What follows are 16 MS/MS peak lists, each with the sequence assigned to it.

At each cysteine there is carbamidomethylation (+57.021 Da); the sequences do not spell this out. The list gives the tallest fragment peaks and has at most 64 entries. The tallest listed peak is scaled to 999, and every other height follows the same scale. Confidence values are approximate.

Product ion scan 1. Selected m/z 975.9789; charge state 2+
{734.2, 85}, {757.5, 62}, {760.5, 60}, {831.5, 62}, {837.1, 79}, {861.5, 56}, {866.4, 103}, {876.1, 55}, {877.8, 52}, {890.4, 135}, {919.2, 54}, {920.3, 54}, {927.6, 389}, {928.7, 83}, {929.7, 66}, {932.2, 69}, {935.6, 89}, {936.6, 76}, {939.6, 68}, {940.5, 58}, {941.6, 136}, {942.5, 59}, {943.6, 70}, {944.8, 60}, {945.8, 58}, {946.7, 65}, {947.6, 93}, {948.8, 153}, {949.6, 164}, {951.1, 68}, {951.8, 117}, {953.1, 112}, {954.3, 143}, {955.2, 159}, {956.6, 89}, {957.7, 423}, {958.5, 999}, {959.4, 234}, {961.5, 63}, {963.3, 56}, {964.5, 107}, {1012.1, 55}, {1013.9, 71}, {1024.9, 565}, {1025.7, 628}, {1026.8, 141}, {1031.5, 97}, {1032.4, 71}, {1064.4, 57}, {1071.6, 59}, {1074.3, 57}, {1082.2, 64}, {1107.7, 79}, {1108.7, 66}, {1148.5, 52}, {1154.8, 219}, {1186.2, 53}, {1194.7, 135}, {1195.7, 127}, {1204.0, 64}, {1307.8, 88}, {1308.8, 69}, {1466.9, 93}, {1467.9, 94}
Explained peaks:
mz,ion
760.5,y8
831.5,y9 +A
1107.7,y11 +EF
1194.7,y12 +S
1307.8,y13 +L
876.1,y18²⁺
757.5,b8
961.5,y10-NH3
1108.7,y11+i
1195.7,y12+i
1308.8,y13+i
Putative IDs:
#1 EADLGSALSEFATAAEALGK: 90%
Mods: none | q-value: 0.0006

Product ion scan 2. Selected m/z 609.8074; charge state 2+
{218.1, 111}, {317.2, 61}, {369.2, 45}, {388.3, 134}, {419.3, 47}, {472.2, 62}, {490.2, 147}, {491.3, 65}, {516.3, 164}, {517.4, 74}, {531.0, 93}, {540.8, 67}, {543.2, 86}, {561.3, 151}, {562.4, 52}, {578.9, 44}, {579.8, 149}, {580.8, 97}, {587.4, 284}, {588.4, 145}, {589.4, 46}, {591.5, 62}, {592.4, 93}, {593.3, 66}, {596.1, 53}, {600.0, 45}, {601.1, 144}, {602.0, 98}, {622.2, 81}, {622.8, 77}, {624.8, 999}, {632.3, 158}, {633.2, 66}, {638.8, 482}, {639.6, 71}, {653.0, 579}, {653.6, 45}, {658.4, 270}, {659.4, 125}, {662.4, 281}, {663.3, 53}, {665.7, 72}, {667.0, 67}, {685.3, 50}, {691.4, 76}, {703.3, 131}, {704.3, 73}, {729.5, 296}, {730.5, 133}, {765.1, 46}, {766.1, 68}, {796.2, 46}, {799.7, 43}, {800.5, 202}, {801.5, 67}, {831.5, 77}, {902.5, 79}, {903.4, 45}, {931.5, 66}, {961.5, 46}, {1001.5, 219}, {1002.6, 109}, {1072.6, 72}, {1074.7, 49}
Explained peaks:
mz,ion
218.1,y2 +AK
317.2,y3 +V
388.3,y4 +A
516.3,y5 +Q
587.4,y6 +A
658.4,y7 +A
729.5,y8 +A
800.5,y9 +A
931.5,y10 +M
531.0,y11²⁺ +E
419.3,b4
490.2,b5 +A
561.3,b6 +A
632.3,b7 +A
703.3,b8 +A
831.5,b9 +Q
902.5,b10 +A
1001.5,b11 +V
1072.6,b12 +A
472.2,b5-H2O
543.2,b6-H2O
685.3,b8-H2O
601.1,prec-H2O²⁺
491.3,b5+i
517.4,y5+i
562.4,b6+i
588.4,y6+i
633.2,b7+i
659.4,y7+i
704.3,b8+i
730.5,y8+i
801.5,y9+i
903.4,b10+i
1002.6,b11+i
Putative IDs:
#1 ASEMAAAAQAVAK: 99%
Mods: none | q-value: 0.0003

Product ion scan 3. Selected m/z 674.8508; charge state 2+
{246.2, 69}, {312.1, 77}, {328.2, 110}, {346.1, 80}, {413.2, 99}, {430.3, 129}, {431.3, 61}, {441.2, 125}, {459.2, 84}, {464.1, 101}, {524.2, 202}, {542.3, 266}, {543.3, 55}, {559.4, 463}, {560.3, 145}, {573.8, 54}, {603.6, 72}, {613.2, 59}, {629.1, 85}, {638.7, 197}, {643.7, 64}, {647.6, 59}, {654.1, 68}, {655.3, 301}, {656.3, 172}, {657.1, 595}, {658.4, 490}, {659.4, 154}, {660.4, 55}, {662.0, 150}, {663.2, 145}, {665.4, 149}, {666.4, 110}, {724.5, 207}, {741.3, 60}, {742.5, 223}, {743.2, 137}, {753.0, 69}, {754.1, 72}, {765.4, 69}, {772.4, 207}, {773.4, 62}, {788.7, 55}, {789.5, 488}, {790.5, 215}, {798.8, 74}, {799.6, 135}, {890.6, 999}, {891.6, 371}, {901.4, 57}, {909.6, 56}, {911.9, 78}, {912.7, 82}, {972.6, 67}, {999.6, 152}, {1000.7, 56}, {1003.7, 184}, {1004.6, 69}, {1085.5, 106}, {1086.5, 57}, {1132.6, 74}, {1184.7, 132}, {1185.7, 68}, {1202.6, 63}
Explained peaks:
mz,ion
246.2,y2 +VK
430.3,y4 +AL
559.4,y5 +E
658.4,y6 +V
789.5,y7 +M
890.6,y8 +T
1003.7,y9 +I
1132.6,y10 +E
346.1,b3 +ESE
459.2,b4 +I
560.3,b5 +T
1202.6,b11
328.2,b3-H2O
441.2,b4-H2O
542.3,b5-H2O
772.4,b7-H2O
901.4,b8-H2O
972.6,b9-H2O
1085.5,b10-H2O
1184.7,b11-H2O
659.4,y6+i
891.6,y8+i
1004.6,y9+i
1086.5,b10-H2O+i
Putative IDs:
#1 ESEITMVEALVK: 99%
Mods: none | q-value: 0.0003

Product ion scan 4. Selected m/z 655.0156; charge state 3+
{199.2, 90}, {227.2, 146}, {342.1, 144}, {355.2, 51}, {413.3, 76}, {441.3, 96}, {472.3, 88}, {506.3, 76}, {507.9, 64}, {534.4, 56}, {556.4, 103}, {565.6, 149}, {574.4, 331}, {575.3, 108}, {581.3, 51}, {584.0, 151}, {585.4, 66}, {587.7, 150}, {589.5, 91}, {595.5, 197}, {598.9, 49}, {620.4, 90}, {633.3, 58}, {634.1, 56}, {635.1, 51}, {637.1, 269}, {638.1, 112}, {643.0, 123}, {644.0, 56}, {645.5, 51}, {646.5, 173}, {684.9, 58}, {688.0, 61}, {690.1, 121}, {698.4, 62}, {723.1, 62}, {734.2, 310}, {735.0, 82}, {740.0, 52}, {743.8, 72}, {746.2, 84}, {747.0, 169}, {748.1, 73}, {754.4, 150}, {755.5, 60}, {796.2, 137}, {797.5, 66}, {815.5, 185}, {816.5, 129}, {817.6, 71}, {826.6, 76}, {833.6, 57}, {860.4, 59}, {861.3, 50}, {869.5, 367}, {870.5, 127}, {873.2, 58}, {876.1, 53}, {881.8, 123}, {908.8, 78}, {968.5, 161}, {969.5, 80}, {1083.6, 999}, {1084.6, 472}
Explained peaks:
mz,ion
472.3,y4
585.4,y5 +L
698.4,y6 +I
797.5,y7 +V
620.4,y11²⁺
881.8,y17²⁺
534.4,b11²⁺
584.0,b12²⁺ +V
633.3,b13²⁺ +V
690.1,b14²⁺ +I
746.2,b15²⁺ +L
796.2,b16²⁺ +V
860.4,b17²⁺ +E
227.2,y2-NH3
355.2,y3-H2O
Putative IDs:
#1 NSPSAGPNNDIVVILVEPK: 90%
Mods: none | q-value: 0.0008

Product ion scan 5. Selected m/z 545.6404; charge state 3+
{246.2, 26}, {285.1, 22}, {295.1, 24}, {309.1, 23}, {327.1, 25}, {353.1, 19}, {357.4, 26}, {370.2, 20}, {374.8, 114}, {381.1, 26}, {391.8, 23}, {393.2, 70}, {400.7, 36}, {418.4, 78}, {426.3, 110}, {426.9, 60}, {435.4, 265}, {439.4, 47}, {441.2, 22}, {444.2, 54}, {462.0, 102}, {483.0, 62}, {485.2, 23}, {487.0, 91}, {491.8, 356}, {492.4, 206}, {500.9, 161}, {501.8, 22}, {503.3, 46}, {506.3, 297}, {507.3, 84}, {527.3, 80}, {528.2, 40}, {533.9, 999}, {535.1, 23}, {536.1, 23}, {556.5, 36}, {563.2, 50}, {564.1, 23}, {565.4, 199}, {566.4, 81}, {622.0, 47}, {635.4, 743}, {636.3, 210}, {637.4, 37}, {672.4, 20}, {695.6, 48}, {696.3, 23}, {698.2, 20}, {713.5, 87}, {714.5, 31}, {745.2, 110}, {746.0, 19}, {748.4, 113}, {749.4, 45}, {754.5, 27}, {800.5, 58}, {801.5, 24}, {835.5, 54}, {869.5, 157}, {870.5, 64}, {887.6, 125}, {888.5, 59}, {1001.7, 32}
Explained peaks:
mz,ion
246.2,y2 +VK
393.2,y3 +M(ox)
506.3,y4 +I
635.4,y5 +E
748.4,y6 +I
374.8,y6²⁺
835.5,y7 +S
418.4,y7²⁺
462.0,y8²⁺ +S
370.2,b4
713.5,b7 +PVF
357.4,b7²⁺
800.5,b8 +S
400.7,b8²⁺
887.6,b9 +S
500.9,b10²⁺ +I
565.4,b11²⁺ +E
622.0,b12²⁺ +I
869.5,b9-H2O
435.4,b9-H2O²⁺
491.8,b10-H2O²⁺
745.2,b14²⁺ or y13-H2O²⁺
507.3,y4+i
636.3,y5+i
714.5,b7+i
749.4,y6+i
801.5,b8+i
888.5,b9+i
Putative IDs:
#1 GALKPVFSSIEIM(ox)VK: 99%
Mods: oxidation on M13 | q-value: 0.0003

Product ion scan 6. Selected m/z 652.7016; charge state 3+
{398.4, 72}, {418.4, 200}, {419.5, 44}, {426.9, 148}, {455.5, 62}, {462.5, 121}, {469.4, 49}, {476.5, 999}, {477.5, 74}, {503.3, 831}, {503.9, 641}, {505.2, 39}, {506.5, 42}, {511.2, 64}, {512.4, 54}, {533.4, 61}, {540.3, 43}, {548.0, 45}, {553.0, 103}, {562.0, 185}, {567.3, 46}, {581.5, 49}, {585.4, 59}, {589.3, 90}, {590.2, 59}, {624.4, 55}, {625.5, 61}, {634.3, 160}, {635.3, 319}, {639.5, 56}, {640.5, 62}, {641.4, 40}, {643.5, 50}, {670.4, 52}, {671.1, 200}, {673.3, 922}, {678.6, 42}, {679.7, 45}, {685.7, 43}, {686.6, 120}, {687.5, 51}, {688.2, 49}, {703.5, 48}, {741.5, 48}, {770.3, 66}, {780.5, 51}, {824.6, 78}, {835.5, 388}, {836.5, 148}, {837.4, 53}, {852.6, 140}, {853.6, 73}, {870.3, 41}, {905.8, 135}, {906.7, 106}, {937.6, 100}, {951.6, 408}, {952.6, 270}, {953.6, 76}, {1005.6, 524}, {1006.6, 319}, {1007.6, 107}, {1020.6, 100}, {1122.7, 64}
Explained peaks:
mz,ion
418.4,y4
780.5,y7 +QYA
1005.6,y9 +PQ
503.3,y9²⁺
553.0,y10²⁺ +V
581.5,y11²⁺ +G
686.6,y13²⁺ +PL
585.4,b5
852.6,b8 +PLG
426.9,b8²⁺
951.6,b9 +V
476.5,b9²⁺
589.3,b11²⁺ +PQ
870.3,b16²⁺
905.8,b17²⁺ +A
634.3,y6-H2O
835.5,b8-NH3
419.5,y4+i
836.5,b8-NH3+i
853.6,b8+i
952.6,b9+i
1006.6,y9+i
Putative IDs:
#1 ARPIFPLGVPQQYASLAK: 90%
Mods: none | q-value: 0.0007

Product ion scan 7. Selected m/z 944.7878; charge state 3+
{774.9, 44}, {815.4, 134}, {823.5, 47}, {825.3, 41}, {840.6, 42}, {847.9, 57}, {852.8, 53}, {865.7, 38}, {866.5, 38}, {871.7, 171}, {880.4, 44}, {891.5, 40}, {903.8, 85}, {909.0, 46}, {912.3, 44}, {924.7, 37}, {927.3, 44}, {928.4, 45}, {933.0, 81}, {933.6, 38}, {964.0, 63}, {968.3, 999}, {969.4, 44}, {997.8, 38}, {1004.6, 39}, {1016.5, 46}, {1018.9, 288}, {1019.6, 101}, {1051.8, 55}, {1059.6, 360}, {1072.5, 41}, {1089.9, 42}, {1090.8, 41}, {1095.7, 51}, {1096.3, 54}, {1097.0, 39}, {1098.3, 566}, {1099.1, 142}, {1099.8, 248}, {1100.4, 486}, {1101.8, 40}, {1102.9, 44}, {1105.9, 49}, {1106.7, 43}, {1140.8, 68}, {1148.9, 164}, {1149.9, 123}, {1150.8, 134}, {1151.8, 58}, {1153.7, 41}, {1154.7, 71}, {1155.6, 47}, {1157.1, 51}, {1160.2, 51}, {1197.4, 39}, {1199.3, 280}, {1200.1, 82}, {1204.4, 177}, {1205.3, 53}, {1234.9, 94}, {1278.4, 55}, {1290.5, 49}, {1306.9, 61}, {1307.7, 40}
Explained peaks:
mz,ion
1016.5,y9
1153.7,y10 +H
1098.3,y19²⁺
1148.9,y20²⁺ +T
1199.3,y21²⁺ +T
1234.9,y22²⁺ +A
871.7,y24³⁺ +GS
Putative IDs:
#1 GYGSATTPHVVIHEVMHNYGLEHAGR: 90%
Mods: none | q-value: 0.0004

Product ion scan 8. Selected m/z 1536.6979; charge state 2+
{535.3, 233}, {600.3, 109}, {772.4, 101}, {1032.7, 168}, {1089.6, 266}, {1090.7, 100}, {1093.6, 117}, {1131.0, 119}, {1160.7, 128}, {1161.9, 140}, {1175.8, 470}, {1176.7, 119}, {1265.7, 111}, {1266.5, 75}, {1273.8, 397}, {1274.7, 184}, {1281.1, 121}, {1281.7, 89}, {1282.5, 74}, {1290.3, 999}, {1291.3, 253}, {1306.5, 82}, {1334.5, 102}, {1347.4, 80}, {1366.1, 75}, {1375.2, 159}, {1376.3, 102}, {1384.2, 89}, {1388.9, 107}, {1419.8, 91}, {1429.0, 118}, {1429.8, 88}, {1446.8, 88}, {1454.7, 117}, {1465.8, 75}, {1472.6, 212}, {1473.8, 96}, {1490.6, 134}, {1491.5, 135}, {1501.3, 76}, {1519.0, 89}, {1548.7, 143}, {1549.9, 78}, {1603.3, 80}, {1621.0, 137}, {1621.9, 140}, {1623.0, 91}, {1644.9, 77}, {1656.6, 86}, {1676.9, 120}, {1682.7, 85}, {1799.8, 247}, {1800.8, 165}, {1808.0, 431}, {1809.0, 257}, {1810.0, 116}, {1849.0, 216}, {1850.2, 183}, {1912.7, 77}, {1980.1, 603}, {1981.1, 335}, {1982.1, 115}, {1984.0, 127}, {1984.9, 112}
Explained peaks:
mz,ion
535.3,y5
1032.7,y10
1089.6,y11 +G
1160.7,y12 +A
1273.8,y13 +L
1388.9,y14 +D
1548.7,y15 +C
1676.9,y16 +K
1808.0,y17 +M
1980.1,y19 +GD
1290.3,y25²⁺
1375.2,y27²⁺ +GI
1093.6,b10
1265.7,b12 +GD
1799.8,b16
1912.7,b17 +L
1984.0,b18 +A
1090.7,y11+i
1266.5,b12+i
1274.7,y13+i
1549.9,y15+i
1800.8,b16+i
1809.0,y17+i
1981.1,y19+i
1984.9,b18+i
Putative IDs:
#1 YCGIPSSNVDGDMKCDLAGPLSSLPAGYK: 90%
Mods: only the fixed ones | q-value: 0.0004

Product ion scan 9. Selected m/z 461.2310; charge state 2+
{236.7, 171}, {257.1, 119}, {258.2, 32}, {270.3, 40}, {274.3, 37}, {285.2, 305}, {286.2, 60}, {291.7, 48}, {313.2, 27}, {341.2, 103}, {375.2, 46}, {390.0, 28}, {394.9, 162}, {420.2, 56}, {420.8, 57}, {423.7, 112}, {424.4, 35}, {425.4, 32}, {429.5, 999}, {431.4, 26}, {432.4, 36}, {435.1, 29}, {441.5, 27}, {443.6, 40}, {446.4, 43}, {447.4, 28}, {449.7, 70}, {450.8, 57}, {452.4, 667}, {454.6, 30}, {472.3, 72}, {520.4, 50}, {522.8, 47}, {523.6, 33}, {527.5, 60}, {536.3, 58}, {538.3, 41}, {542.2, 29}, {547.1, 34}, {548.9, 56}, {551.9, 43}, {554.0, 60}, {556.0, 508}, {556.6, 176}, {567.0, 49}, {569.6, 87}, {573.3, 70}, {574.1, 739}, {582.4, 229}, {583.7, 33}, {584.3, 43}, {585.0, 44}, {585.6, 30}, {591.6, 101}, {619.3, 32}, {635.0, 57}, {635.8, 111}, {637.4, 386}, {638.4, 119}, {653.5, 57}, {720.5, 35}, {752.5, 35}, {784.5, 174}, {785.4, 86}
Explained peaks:
mz,ion
536.3,y4
637.4,y5 +T
784.5,y6 +F
285.2,b2 +HF
582.4,b5-H2O
257.1,a2
452.4,prec-H2O²⁺
638.4,y5+i
785.4,y6+i
Putative IDs:
#1 HFTLTM(ox)R: 98%
Mods: oxidation on M6 | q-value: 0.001

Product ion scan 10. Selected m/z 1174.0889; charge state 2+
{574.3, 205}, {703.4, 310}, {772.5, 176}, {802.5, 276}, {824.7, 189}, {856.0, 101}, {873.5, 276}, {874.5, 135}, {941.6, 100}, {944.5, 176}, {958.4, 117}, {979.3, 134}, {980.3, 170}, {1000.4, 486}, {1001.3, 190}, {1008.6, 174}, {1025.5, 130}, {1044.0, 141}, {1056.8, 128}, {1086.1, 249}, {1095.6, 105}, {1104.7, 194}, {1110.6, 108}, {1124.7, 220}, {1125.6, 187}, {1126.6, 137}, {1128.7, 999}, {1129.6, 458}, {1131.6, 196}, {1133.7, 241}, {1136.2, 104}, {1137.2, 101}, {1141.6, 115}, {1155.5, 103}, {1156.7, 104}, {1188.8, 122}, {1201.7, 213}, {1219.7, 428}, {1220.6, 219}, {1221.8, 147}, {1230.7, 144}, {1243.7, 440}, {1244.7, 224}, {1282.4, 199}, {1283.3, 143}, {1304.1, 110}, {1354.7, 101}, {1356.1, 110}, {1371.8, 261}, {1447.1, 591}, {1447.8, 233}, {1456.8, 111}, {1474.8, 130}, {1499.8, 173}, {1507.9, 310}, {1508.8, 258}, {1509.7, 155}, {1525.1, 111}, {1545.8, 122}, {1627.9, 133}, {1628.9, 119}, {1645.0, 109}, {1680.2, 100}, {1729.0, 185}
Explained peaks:
mz,ion
574.3,y6
703.4,y7 +E
802.5,y8 +V
873.5,y9 +A
944.5,y10 +A
1128.7,y12 +PS
1243.7,y13 +D
1371.8,y14 +Q
1499.8,y15 +Q
1627.9,y16 +Q
1729.0,y17 +T
1104.7,b9
1219.7,b10 +D
1474.8,b13 +PSA
1545.8,b14 +A
1645.0,b15 +V
1354.7,y14-NH3
1201.7,b10-H2O
1456.8,b13-H2O
874.5,y9+i
1129.6,y12+i
1220.6,b10+i
1244.7,y13+i
1628.9,y16+i
Putative IDs:
#1 YLLTQTQQQDPSAAVEGGTAIR: 99%
Mods: none | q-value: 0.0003

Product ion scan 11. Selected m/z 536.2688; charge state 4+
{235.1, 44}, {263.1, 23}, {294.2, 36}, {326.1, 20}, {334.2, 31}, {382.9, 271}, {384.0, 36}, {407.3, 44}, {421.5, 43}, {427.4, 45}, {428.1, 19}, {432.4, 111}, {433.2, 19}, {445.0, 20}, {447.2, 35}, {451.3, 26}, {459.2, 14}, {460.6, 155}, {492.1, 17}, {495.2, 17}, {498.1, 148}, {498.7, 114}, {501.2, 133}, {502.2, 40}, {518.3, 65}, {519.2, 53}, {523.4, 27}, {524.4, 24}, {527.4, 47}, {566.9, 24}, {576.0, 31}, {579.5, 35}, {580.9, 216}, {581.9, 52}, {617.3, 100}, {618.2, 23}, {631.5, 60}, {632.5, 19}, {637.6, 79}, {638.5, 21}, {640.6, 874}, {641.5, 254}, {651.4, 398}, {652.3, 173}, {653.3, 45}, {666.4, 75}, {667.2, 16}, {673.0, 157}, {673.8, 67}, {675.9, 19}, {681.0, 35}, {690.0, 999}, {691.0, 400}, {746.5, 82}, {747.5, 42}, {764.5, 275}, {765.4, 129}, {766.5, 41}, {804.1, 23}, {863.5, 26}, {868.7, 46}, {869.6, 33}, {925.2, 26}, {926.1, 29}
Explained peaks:
mz,ion
294.2,y2 +FK
651.4,y5 +DEL
764.5,y6 +L
382.9,y6²⁺
863.5,y7 +V
432.4,y7²⁺
640.6,b11²⁺
690.0,b12²⁺ +V
460.6,b12³⁺
746.5,b13²⁺ +L
498.1,b13³⁺
804.1,b14²⁺ +D
617.3,b16³⁺ +EL
518.3,y4-H2O
652.3,y5+i
765.4,y6+i
Putative IDs:
#1 FCVHAHPTLSEVLDELFK: 99%
Mods: only the fixed ones | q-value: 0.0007

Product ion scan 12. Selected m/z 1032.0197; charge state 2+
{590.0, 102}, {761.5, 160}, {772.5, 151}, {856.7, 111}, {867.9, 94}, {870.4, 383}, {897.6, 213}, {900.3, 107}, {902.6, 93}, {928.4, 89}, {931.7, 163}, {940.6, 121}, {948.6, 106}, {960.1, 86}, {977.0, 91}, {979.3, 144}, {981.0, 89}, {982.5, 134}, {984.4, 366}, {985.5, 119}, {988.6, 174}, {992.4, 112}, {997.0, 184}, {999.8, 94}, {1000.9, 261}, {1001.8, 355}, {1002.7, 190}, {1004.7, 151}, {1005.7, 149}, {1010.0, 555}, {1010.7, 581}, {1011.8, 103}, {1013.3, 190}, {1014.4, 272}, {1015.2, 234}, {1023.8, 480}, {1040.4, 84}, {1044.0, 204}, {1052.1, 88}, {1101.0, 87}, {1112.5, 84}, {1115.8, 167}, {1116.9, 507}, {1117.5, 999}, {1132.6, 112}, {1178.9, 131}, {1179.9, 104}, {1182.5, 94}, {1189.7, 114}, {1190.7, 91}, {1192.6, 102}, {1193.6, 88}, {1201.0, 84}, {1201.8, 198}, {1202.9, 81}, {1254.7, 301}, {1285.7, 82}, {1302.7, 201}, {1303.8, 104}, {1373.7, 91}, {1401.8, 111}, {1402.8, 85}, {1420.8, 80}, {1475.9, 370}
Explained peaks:
mz,ion
761.5,y6
1115.8,y10
1420.8,y13 +GFT
897.6,y16²⁺ +QNM
948.6,b8
1116.9,b10 +PA
1302.7,b12 +GE
1401.8,b13 +V
931.7,b8-NH3
1285.7,b12-NH3
1303.8,b12+i
1402.8,b13+i
Putative IDs:
#1 RLQNMGFTPAGEVWVTTR: 90%
Mods: none | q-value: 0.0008

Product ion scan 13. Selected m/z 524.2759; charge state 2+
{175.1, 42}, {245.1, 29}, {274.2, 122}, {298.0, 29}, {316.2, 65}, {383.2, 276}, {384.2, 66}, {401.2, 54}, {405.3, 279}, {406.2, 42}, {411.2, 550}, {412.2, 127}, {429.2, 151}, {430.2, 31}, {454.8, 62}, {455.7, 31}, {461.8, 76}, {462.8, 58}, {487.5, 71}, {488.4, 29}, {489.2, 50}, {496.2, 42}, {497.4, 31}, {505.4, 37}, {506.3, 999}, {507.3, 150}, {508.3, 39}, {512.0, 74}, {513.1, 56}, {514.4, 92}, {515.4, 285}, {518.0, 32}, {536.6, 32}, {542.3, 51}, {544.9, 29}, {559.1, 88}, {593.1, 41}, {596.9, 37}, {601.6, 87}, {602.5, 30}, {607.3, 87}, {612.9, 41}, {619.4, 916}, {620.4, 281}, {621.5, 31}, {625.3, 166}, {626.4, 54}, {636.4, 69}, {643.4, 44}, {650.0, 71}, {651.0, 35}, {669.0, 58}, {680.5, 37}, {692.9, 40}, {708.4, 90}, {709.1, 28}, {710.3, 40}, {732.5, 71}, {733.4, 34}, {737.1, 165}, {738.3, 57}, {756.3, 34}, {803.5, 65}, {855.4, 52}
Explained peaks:
mz,ion
175.1,y1 +R
274.2,y2 +V
405.3,y3 +M
506.3,y4 +T
619.4,y5 +L
732.5,y6 +I
803.5,y7 +A
245.1,b2 +ED
316.2,b3 +A
429.2,b4 +I
542.3,b5 +L
643.4,b6 +T
298.0,b3-H2O
411.2,b4-H2O
625.3,b6-H2O
855.4,b8-H2O
401.2,a4
515.4,prec-H2O²⁺
406.2,y3+i
412.2,b4-H2O+i
430.2,b4+i
507.3,y4+i
620.4,y5+i
626.4,b6-H2O+i
733.4,y6+i
Putative IDs:
#1 EDAILTMVR: 99%
Mods: none | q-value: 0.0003

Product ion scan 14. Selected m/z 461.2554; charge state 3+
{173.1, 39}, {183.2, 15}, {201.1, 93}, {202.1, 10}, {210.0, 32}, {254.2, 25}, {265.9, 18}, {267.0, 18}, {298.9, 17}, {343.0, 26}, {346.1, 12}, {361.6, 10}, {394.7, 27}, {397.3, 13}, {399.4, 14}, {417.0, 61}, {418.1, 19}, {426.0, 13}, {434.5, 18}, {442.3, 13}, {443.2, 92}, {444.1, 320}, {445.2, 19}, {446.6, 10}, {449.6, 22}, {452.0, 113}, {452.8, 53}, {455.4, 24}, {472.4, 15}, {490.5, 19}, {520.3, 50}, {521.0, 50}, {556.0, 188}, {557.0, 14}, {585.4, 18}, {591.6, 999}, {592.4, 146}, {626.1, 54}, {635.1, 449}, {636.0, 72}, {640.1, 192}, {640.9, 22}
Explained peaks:
mz,ion
520.3,y9²⁺
556.0,y10²⁺ +A
591.6,y11²⁺ +A
394.7,y11³⁺
635.1,y12²⁺ +S
201.1,b2 +LS
343.0,b4 +AA
254.2,b3-H2O
173.1,a2
Putative IDs:
#1 LSAADMAHLALLR: 99%
Mods: none | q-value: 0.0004

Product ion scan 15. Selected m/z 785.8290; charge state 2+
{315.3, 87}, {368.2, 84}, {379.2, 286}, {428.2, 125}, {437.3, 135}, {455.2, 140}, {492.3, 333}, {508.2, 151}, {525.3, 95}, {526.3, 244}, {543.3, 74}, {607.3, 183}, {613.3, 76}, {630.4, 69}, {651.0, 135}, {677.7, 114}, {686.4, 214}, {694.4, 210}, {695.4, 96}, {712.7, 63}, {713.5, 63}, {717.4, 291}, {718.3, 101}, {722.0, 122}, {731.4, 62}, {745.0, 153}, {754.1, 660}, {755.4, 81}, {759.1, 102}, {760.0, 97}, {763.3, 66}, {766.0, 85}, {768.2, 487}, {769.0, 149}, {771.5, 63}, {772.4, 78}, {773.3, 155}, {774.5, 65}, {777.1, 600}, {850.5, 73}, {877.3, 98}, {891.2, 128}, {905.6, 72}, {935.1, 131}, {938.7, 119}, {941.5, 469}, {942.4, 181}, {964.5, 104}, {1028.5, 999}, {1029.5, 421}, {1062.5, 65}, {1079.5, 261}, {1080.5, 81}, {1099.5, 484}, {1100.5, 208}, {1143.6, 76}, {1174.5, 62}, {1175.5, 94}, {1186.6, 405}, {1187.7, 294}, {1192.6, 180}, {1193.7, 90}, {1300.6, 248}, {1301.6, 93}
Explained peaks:
mz,ion
379.2,y3 +GM(ox)R
492.3,y4 +L
607.3,y5 +D
694.4,y6 +S
941.5,y8 +CS
1028.5,y9 +S
1099.5,y10 +A
1186.6,y11 +S
1300.6,y12 +N
651.0,y12²⁺
686.4,y13²⁺ +A
722.0,y14²⁺ +A
543.3,b7
630.4,b8 +S
877.3,b10 +CS
964.5,b11 +S
1079.5,b12 +D
1192.6,b13 +L
763.3,y7-H2O
368.2,b5-NH3
455.2,b6-NH3
525.3,b7-H2O
526.3,b7-NH3
613.3,b8-NH3
772.4,b9-H2O
773.3,b9-NH3
1062.5,b12-NH3
1174.5,b13-H2O
1175.5,b13-NH3
777.1,prec-H2O²⁺
695.4,y6+i
774.5,b9-NH3+i
942.4,y8+i
1029.5,y9+i
1080.5,b12+i
1100.5,y10+i
1187.7,y11+i
1193.7,b13+i
1301.6,y12+i
Putative IDs:
#1 AGAANSASCSSDLGM(ox)R: 99%
Mods: oxidation on M15 | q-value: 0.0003

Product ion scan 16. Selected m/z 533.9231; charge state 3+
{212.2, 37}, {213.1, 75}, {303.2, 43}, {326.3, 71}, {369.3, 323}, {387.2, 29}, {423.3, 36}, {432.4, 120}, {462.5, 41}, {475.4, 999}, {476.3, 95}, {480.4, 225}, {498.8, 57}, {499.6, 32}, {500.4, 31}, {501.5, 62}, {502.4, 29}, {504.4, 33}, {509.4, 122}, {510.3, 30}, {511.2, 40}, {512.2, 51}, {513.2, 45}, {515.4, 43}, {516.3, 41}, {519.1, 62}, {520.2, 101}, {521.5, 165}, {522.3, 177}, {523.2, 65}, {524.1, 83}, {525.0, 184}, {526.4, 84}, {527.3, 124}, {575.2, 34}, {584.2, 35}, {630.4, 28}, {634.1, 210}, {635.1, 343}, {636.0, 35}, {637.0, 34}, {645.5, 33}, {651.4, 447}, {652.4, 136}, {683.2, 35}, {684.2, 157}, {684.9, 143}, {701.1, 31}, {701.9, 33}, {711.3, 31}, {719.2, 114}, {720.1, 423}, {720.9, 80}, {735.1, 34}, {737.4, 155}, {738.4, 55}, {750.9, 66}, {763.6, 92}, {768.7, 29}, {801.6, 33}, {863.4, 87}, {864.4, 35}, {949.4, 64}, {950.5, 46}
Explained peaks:
mz,ion
526.4,y4
737.4,y6 +PN
369.3,y6²⁺
949.4,y8 +PD
475.4,y8²⁺
212.2,b4²⁺
522.3,b5 +V
651.4,b6 +E
863.4,b8 +PD
432.4,b8²⁺
504.4,b5-H2O
523.2,b5+i
652.4,b6+i
738.4,y6+i
864.4,b8+i
950.5,y8+i
Putative IDs:
#1 LHATVEPDPNSEYK: 99%
Mods: none | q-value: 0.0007

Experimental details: Sample organism: Chlamydomonas reinhardtii. The sample: run type: fraction series; strain: UTEX 2337 (cell wall-less); material: whole cells; extract: nuclear extract (CelLytic PN kit); method: size exclusion fractionation (BioSep-SEC-s4000), Orbitrap Fusion; fraction: 34. The digestion used trypsin. Fragment m/z values are accurate only to about 0.5.